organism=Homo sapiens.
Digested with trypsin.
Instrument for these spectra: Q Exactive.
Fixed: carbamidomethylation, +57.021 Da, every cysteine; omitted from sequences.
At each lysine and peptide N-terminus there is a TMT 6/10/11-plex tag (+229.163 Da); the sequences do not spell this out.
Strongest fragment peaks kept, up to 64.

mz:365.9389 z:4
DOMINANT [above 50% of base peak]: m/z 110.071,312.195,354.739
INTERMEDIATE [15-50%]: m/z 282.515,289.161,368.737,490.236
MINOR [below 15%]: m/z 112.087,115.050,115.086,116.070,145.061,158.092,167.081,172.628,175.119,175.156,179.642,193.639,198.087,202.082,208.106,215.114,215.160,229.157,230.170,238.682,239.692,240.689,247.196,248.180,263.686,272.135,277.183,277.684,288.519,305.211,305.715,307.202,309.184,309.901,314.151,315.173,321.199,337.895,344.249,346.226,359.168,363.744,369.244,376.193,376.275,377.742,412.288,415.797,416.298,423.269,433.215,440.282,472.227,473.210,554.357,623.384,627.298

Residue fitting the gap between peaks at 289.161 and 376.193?
The peaks are 87.032 apart, matching serine (S) with residue mass 87.032.

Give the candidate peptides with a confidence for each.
{"RAPS[Phospho]IHGGSGGR": 0.99}

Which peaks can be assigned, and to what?
* 175.12 = y1
* 289.16 = y3
* 376.19 = y4
* 433.22 = y5
* 490.24 = y6
* 627.30 = y7
* 314.15 = y7²⁺
* 193.64 = b1²⁺
* 229.16 = b2²⁺
* 554.36 = b3
* 277.68 = b3²⁺
* 158.09 = y1-NH3
* 215.11 = y2-NH3
* 272.14 = y3-NH3
* 208.11 = y5-H2O²⁺
* 472.23 = y6-H2O
* 473.21 = y6-NH3
* 440.28 = b2-NH3
* 623.38 = b4-H3PO4
* 312.20 = b4-H3PO4²⁺
* 368.74 = b5-H3PO4²⁺
* 115.05 = int(GG)
* 145.06 = int(GS)
* 202.08 = int(GGS)
* 110.07 = imm(H)
* 112.09 = imm(R-NH3)
* 230.17 = whole tag